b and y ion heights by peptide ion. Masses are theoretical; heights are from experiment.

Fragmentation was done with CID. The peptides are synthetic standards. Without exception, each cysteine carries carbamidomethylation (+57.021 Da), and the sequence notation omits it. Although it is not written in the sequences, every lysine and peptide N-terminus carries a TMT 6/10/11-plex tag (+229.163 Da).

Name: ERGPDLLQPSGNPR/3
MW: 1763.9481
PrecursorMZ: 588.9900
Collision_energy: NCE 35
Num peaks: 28
258.161 30 b(2)++
272.172 40 y(2)
286.671 20 b(3)++
314.164 60 y(6)++
335.198 20 b(4)++
359.213 20 b(1)
392.711 999 b(5)++
443.236 30 y(4)
449.253 90 b(6)++
505.795 170 b(7)++
515.314 10 b(2)
530.268 80 y(5)
569.825 669 b(8)++
618.351 20 b(9)++
627.321 659 y(6)
661.867 20 b(10)++
690.378 30 b(11)++
703.879 30 y(13)++
747.399 270 b(12)++
755.379 110 y(7)
784.415 20 b(5)
795.925 20 b(13)++
868.464 40 y(8)
897.499 20 b(6)
981.548 350 y(9)
1010.583 50 b(7)
1138.642 40 b(8)
1250.649 10 y(12)

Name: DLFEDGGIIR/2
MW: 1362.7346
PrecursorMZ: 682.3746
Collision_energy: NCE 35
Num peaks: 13
345.197 150 b(1)
458.281 80 b(2)
515.330 999 y(5)
605.350 80 b(3)
630.357 120 y(6)
734.392 130 b(4)
759.400 40 y(7)
849.419 879 b(5)
906.441 90 b(6)
963.462 100 b(7)
1019.552 120 y(9)
1076.546 130 b(8)
1189.630 100 b(9)

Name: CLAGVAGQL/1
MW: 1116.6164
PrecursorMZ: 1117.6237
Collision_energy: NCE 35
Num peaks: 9
390.201 170 b(1)
503.285 240 b(2)
574.322 410 b(3)
631.344 619 b(4)
728.430 20 y(8)
730.412 999 b(5)
801.449 779 b(6)
858.471 340 b(7)
986.529 899 b(8)

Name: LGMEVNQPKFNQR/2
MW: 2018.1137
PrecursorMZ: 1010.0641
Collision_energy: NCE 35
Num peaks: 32
343.254 178 b(1)
400.276 178 b(2)
417.220 71 y(3)
509.803 36 y(6)++
531.316 214 b(3)
564.289 143 y(4)
573.833 71 y(7)++
630.854 71 y(8)++
660.359 714 b(4)
680.388 178 y(9)++
744.910 71 y(10)++
759.427 357 b(5)
801.958 71 b(10)++
810.430 36 y(11)++
838.941 250 y(12)++
858.979 107 b(11)++
873.470 464 b(6)
921.547 71 y(5)
923.008 285 b(12)++
1001.529 999 b(7)
1018.600 999 y(6)
1098.582 36 b(8)
1146.658 285 y(7)
1260.701 535 y(8)
1359.769 571 y(9)
1455.839 107 b(9)
1488.812 250 y(10)
1602.908 71 b(10)
1619.853 107 y(11)
1676.874 392 y(12)
1716.951 71 b(11)
1845.009 178 b(12)

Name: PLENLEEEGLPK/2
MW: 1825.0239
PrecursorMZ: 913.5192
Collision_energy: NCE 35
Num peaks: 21
376.276 80 y(1)
440.307 80 b(2)
473.328 999 y(2)
569.350 210 b(3)
586.413 60 y(3)
643.434 280 y(4)
683.393 160 b(4)
772.477 140 y(5)
796.477 160 b(5)
901.519 90 y(6)
925.519 170 b(6)
1030.562 120 y(7)
1054.562 190 b(7)
1143.646 70 y(8)
1183.604 310 b(8)
1240.626 310 b(9)
1257.689 160 y(9)
1353.710 719 b(10)
1386.731 70 y(10)
1450.763 20 b(11)
1499.815 20 y(11)

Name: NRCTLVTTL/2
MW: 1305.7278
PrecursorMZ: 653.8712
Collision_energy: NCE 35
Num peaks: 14
233.150 90 y(2)
334.197 40 y(3)
344.213 20 b(1)
381.200 90 b(4)++
437.742 220 b(5)++
487.276 519 b(6)++
500.314 40 b(2)
537.800 879 b(7)++
588.324 999 b(8)++
761.393 40 b(4)
874.477 140 b(5)
963.529 30 y(8)
973.545 430 b(6)
1074.593 150 b(7)

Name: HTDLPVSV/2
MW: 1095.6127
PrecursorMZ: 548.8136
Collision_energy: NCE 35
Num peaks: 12
205.118 90 y(2)
348.698 50 b(4)++
367.229 10 b(1)
397.224 699 b(5)++
401.239 400 y(4)
446.758 999 b(6)++
468.277 10 b(2)
490.274 739 b(7)++
514.324 50 y(5)
583.304 100 b(3)
696.388 859 b(4)
892.509 250 b(6)

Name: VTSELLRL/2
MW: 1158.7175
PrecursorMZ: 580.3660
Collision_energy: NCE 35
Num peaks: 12
288.203 20 y(2)
329.239 150 b(1)
401.287 110 y(3)
430.286 60 b(2)
514.371 999 y(4)
517.318 60 b(3)
643.414 30 y(5)
646.361 559 b(4)
730.446 80 y(6)
759.445 490 b(5)
831.493 400 y(7)
872.529 250 b(6)

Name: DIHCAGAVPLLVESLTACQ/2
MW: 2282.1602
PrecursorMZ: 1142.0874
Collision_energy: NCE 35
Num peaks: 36
345.197 20 b(1)
378.144 10 y(3)
458.281 20 b(2)
479.192 20 y(4)
575.797 10 b(9)++
592.276 10 y(5)
595.340 40 b(3)
632.339 60 b(10)++
679.308 20 y(6)
688.882 80 b(11)++
738.416 70 b(12)++
755.371 40 b(4)
802.937 140 b(13)++
808.351 30 y(7)
826.408 50 b(5)
846.453 100 b(14)++
883.429 40 b(6)
902.995 20 b(15)++
907.419 30 y(8)
953.519 50 b(16)++
954.466 260 b(7)
989.037 20 b(17)++
1020.503 20 y(9)
1053.535 999 b(8)
1069.053 60 b(18)++
1230.640 190 y(11)
1263.672 70 b(10)
1329.708 20 y(12)
1376.756 100 b(11)
1457.767 10 y(14)
1475.824 120 b(12)
1604.867 70 b(13)
1691.899 10 b(14)
1804.983 20 b(15)
1938.978 20 y(18)
1977.068 10 b(17)

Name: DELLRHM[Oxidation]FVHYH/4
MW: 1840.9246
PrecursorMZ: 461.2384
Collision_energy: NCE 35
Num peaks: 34
156.077 329 y(1)
228.603 88 y(3)++
278.137 55 y(4)++
319.140 252 y(2)
329.482 33 y(7)+++
331.861 88 b(6)+++
345.197 340 b(1)
351.672 77 y(5)++
380.873 670 b(7)+++
419.210 121 y(9)+++
425.189 483 y(6)++
428.758 307 b(5)++
429.895 724 b(8)+++
456.199 99 y(3)
474.240 340 b(2)
493.719 428 y(7)++
497.288 999 b(6)++
499.919 615 y(11)+++
508.605 604 b(10)+++
555.267 362 y(4)
562.959 417 b(11)+++
570.805 318 b(7)++
571.769 220 y(8)++
587.324 154 b(3)
628.311 307 y(9)++
644.339 450 b(8)++
684.853 22 y(10)++
693.874 439 b(9)++
700.408 22 b(4)
702.336 121 y(5)
749.375 11 y(11)++
762.403 176 b(10)++
849.371 22 y(6)
856.509 22 b(5)

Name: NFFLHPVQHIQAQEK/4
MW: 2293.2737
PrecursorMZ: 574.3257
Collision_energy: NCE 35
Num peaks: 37
317.192 20 y(3)++
344.213 10 b(1)
352.711 20 y(4)++
376.276 230 y(1)
416.740 50 y(5)++
444.750 509 b(5)++
450.582 100 b(9)+++
469.603 140 y(10)+++
473.282 80 y(6)++
488.277 100 b(10)+++
491.282 40 b(2)
493.276 10 b(6)++
505.318 270 y(2)
530.963 839 b(11)+++
541.811 40 y(7)++
542.811 40 b(7)++
552.984 30 y(12)+++
554.642 400 b(12)+++
597.328 110 b(13)+++
605.841 30 y(8)++
606.840 100 b(8)++
633.377 200 y(3)
638.350 80 b(3)
655.375 40 y(9)++
675.369 689 b(9)++
704.414 999 y(4)
731.911 350 b(10)++
751.434 440 b(4)
772.431 50 y(11)++
795.941 50 b(11)++
831.459 70 b(12)++
832.473 140 y(5)
888.493 110 b(5)
902.507 10 y(13)++
945.557 20 y(6)
1082.616 10 y(7)
1084.614 10 b(7)

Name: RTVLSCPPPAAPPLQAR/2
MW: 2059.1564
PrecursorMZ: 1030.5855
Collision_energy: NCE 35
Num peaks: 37
386.271 60 b(1)
487.319 20 b(2)
557.822 30 y(11)++
570.823 50 b(8)++
584.352 30 y(5)
586.387 30 b(3)
619.350 30 b(9)++
654.868 80 b(10)++
681.404 460 y(6)
690.387 90 b(11)++
699.471 50 b(4)
738.913 30 b(12)++
752.441 100 y(7)
786.503 60 b(5)
787.440 30 b(13)++
823.478 20 y(8)
837.953 50 y(16)++
843.982 30 b(14)++
908.011 90 b(15)++
920.531 80 y(9)
943.530 170 b(16)++
946.534 130 b(6)
1017.584 70 y(10)
1043.587 30 b(7)
1114.637 999 y(11)
1140.640 20 b(8)
1274.667 160 y(12)
1308.730 150 b(10)
1361.699 210 y(13)
1379.767 659 b(11)
1474.783 120 y(14)
1476.819 30 b(12)
1573.852 80 y(15)
1674.900 150 y(16)
1686.956 30 b(14)
1815.015 30 b(15)
1886.052 140 b(16)